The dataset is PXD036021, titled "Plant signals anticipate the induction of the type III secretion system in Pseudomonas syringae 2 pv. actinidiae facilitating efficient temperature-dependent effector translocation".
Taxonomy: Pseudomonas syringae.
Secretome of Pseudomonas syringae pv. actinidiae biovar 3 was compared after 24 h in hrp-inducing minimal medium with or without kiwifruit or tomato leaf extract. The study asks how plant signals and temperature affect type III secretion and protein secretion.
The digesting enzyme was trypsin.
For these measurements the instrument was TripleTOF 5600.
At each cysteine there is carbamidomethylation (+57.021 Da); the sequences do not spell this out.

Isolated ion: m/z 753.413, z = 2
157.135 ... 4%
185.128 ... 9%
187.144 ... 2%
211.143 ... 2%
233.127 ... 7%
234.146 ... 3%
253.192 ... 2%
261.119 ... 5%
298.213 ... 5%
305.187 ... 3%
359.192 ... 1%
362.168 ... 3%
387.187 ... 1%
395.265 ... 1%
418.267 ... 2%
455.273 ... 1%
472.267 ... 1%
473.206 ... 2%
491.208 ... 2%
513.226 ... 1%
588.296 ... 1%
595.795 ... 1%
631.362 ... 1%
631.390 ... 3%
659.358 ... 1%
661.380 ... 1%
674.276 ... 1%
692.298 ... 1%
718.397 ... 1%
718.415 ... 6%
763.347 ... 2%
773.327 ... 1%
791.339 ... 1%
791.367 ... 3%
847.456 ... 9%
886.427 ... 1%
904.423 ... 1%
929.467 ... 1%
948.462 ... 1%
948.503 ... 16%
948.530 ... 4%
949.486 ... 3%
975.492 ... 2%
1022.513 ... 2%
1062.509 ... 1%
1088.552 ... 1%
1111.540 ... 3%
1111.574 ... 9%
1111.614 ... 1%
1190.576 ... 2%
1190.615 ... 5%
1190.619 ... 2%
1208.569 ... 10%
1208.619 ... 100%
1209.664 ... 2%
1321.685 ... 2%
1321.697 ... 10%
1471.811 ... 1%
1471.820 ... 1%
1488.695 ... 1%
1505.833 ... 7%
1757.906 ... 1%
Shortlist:
1. ALLPYTESGGVLASK [99%]
Bond coverage: 10 of 14
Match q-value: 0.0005
From protein: Flagellar hook-associated protein 2 (fliD, A0AAW4DSK9)
Species: Pseudomonas syringae
Residues the ladder does not order: A1-L2, G9-V11, S14-K15
Explained peaks:
157.135 ... 4% [a2]
185.128 ... 9% [b2]
187.144 ... 2% [?]
211.143 ... 2% [int LP]
233.127 ... 7% [?]
234.146 ... 3% [y2]
253.192 ... 2% [?]
261.119 ... 5% [?]
298.213 ... 5% [b3]
305.187 ... 3% [y3]
359.192 ... 1% [?]
362.168 ... 3% [?]
387.187 ... 1% [?]
395.265 ... 1% [b4]
418.267 ... 2% [y4]
455.273 ... 1% [?]
472.267 ... 1% [?]
473.206 ... 2% [?]
491.208 ... 2% [?]
513.226 ... 1% [?]
588.296 ... 1% [?]
595.795 ... 1% [y12-H2O^2+]
631.362 ... 1% [?]
631.390 ... 3% [y7]
659.358 ... 1% [?]
661.380 ... 1% [?]
674.276 ... 1% [?]
692.298 ... 1% [?]
718.397 ... 1% [?]
718.415 ... 6% [y8]
763.347 ... 2% [?]
773.327 ... 1% [?]
791.339 ... 1% [?]
791.367 ... 3% [?]
847.456 ... 9% [y9]
886.427 ... 1% [?]
904.423 ... 1% [?]
929.467 ... 1% [?]
948.462 ... 1% [?]
948.503 ... 16% [y10]
948.530 ... 4% [?]
949.486 ... 3% [?]
975.492 ... 2% [?]
1022.513 ... 2% [?]
1062.509 ... 1% [?]
1088.552 ... 1% [b11]
1111.540 ... 3% [?]
1111.574 ... 9% [y11]
1111.614 ... 1% [?]
1190.576 ... 2% [?]
1190.615 ... 5% [y12-H2O]
1190.619 ... 2% [?]
1208.569 ... 10% [?]
1208.619 ... 100% [y12]
1209.664 ... 2% [?]
1321.685 ... 2% [?]
1321.697 ... 10% [y13]
1471.811 ... 1% [?]
1471.820 ... 1% [?]
1488.695 ... 1% [?]
1505.833 ... 7% [precursor]
1757.906 ... 1% [?]